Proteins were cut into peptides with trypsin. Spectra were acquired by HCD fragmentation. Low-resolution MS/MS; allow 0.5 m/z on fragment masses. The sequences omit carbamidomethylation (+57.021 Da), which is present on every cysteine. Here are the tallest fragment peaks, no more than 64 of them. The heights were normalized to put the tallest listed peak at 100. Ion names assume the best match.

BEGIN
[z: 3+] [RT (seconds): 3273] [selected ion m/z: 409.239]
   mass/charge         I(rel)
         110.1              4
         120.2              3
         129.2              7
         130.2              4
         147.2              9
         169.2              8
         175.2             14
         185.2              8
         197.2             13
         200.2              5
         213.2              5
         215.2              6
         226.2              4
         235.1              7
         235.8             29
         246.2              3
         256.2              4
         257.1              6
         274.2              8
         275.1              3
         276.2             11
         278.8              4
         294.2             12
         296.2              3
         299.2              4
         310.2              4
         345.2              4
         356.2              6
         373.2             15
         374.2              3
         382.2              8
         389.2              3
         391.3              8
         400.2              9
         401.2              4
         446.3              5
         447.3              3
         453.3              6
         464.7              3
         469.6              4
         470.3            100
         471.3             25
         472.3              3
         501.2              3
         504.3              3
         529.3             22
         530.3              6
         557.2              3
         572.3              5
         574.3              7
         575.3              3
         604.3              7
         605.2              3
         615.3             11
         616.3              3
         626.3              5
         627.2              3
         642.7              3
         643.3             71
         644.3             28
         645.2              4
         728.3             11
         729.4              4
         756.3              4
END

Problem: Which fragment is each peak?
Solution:
* 175.2 = y1
* 274.2 = y2
* 373.2 = y3
* 470.3 = y4
* 235.8 = y4 2+
* 299.2 = b3
* 400.2 = b4
* 529.3 = b5
* 643.3 = b6
* 756.3 = b7
* 356.2 = y3-NH3
* 453.3 = y4-NH3
* 382.2 = b4-H2O
* 200.2 = a2
* 374.2 = y3 isotope
* 471.3 = y4 isotope
* 530.3 = b5 isotope
* 644.3 = b6 isotope

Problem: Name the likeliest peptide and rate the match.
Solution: RAATENIPVVR (0.99)

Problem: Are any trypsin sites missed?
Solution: The missed-cleavage count is 1, with no cut after R1.